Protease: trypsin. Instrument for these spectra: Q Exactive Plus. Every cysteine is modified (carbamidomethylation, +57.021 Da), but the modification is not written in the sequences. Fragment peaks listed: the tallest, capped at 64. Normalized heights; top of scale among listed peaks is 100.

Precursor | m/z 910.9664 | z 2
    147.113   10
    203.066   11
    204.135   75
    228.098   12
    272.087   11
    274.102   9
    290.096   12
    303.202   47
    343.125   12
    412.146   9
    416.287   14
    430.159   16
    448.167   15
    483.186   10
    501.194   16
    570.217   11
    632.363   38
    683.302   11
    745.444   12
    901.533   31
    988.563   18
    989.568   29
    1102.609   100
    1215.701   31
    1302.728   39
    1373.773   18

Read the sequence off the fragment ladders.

The precursor, m/z 910.9664 with charge state 2+, has neutral mass 1819.918 Da.

y series (read from the C-terminus; start 19.018, water plus a proton):
y1 147.113: +128.095 = K
y2 204.135: +57.022 = G
y3 303.202: +99.067 = V
y4 416.287: +113.085 = L/I
y6 632.363: +216.076 = a gap consistent with D + T, or E + S
y7 745.444: +113.081 = L/I
y ion 901.533: +156.089 = a gap consistent with R, or G + V
y ion 988.563: +87.030 = S
y ion 1102.609: +114.046 = N
y ion 1215.701: +113.092 = L/I
y ion 1302.728: +87.027 = S
y ion 1373.773: +71.045 = A
Subtract the last y ion from the whole peptide (MH+): 447.15 = an open gap

From the N-terminus, the b series, with one proton (1.007) as its origin:
b ion 274.102: +273.095 = a gap consistent with C(+57.02) + L/I, or S + W
b ion 448.167: +174.065 = tentatively S + S

Sequence with mass gaps: [273.095][174.065]ASLNS[156.089]L[216.076]LVGK. Any L could be I.

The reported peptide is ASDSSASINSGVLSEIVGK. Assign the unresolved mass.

- ASD: calculated 273.096, observed 273.095
- SS: calculated 174.064, observed 174.065
- GV: calculated 156.090, observed 156.089
- SE: calculated 216.075, observed 216.076
Whole peptide: calculated 1819.916 Da, measured 1819.918.

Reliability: very strong
Peak assignments: 147.11 -> y1+, 204.14 -> y2+, 303.20 -> y3+, 416.29 -> y4+, 632.36 -> y6+, 745.44 -> y7+, 901.53 -> y9+, 988.56 -> y10+, 1102.61 -> y11+, 1215.70 -> y12+, 1302.73 -> y13+, 1373.77 -> y14+, 274.10 -> b3+, 448.17 -> b5+, 343.13 -> b4-H2O+, 430.16 -> b5-H2O+, 501.19 -> b6-H2O+, 203.07 -> int(SD), 272.09 -> int(SDS-H2O), 290.10 -> int(SDS)